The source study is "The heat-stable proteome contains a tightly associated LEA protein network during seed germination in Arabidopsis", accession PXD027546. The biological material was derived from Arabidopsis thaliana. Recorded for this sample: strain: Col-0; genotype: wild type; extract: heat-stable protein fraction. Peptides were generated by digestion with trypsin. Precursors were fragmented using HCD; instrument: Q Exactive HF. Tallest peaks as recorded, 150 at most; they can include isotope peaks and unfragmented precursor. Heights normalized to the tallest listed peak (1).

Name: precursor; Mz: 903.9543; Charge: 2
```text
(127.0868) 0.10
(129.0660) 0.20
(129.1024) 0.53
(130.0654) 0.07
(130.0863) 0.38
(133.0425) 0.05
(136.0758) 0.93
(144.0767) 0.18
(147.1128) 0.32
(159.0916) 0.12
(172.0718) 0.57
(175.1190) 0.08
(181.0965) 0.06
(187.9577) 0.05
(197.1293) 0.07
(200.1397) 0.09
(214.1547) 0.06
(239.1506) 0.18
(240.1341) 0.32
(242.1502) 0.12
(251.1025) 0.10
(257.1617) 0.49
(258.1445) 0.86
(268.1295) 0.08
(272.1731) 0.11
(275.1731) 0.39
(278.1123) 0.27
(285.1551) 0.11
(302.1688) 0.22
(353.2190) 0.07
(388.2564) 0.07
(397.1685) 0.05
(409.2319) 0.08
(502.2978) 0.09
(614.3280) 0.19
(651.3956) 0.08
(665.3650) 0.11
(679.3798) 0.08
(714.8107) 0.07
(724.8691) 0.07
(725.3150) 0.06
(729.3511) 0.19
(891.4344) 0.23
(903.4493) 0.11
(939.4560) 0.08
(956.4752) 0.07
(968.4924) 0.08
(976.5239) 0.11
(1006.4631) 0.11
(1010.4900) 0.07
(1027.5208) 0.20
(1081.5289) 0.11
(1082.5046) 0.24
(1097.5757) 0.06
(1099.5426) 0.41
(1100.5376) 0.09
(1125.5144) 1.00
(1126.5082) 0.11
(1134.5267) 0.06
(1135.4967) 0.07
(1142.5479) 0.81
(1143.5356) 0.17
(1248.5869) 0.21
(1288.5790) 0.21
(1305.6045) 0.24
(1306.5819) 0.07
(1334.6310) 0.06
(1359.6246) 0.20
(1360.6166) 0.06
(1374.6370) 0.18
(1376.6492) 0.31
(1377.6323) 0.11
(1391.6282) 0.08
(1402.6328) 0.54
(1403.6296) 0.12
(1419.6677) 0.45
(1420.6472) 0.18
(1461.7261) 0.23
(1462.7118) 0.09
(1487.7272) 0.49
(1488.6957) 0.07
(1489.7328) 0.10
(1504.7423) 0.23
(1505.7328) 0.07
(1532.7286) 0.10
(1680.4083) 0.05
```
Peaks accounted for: b10-NH3+ (1125.5144), immonium Y (136.0758), y2-NH3+ (258.1445), b10+ (1142.5479), b1+ (172.0718), b12-NH3+ (1402.6328), y1-H2O+ (129.1024), a2+ (257.1617), b12+ (1419.6677), y2+ (275.1731), y1-NH3+ (130.0863), y1+ (147.1128), int. YN (278.1123), b11+ (1305.6045), y13-H2O+ (1504.7423), b11-NH3+ (1288.5790), b9+ (1027.5208), a1+ (144.0767), int. IQ (242.1502), b12-NH3+ isotope (1403.6296), b10-NH3+ isotope (1126.5082), b2+ (285.1551), y5+ (665.3650), b13+ (1532.7286), y4+ (502.2978), b8-NH3+ (939.4560), b2-NH3+ (268.1295), y3+ (388.2564), y13-H2O+ isotope (1505.7328), b9-NH3+ (1010.4900), b8+ (956.4752), int. IQ-CO (214.1547), b6-NH3+ (725.3150), b3-NH3+ (397.1685)
Candidate: (carb)-QLEDGRTLADYNIQK (likely)